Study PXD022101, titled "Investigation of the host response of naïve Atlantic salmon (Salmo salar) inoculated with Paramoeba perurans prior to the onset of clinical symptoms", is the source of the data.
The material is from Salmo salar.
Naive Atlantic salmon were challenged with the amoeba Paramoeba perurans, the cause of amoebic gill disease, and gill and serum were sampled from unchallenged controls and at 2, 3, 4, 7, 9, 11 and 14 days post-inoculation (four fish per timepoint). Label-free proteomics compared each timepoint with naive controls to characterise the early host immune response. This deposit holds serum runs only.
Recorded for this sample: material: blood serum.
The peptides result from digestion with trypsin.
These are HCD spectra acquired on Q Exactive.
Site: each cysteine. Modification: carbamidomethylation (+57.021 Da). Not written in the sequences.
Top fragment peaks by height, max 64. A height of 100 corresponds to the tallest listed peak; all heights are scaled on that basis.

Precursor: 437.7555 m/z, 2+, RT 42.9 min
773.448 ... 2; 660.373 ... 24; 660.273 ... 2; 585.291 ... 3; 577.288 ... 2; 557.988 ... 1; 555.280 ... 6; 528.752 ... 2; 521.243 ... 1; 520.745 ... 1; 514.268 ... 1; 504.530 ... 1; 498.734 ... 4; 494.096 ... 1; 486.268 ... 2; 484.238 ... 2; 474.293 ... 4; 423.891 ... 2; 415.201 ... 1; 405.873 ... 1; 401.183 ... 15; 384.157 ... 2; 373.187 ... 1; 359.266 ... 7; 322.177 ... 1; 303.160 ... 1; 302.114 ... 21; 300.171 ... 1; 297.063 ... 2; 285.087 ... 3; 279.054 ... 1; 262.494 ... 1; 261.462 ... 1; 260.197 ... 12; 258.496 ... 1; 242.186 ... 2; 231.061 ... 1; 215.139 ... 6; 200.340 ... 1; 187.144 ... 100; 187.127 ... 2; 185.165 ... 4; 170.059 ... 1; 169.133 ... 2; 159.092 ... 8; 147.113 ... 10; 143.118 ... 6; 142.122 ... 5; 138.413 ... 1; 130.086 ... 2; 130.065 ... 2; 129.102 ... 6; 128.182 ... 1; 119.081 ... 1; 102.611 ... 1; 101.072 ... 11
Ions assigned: 147.113 [y1]; 260.197 [y2]; 359.266 [y3]; 474.293 [y4]; 660.373 [y5]; 215.139 [b2]; 129.102 [y1-H2O]; 130.086 [y1-NH3]; 242.186 [y2-H2O]; 322.177 [y5-NH3²⁺]; 187.144 [a2]; 300.171 [int IW]; 302.114 [int WD]; 401.183 [int WDV]; 415.201 [int IWD]; 514.268 [int IWDV]; 159.092 [imm W]
Possible sequences: {"TIWDVLK": 0.99}
Bonds covered: 5 of 6
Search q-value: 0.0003
Protein: Apolipoprotein B-100 (apoba, A0A1S3SQ44)
Location: 3623-3629
Protein's organism: Salmo salar
Order not fixed by the main ion series: T1-I2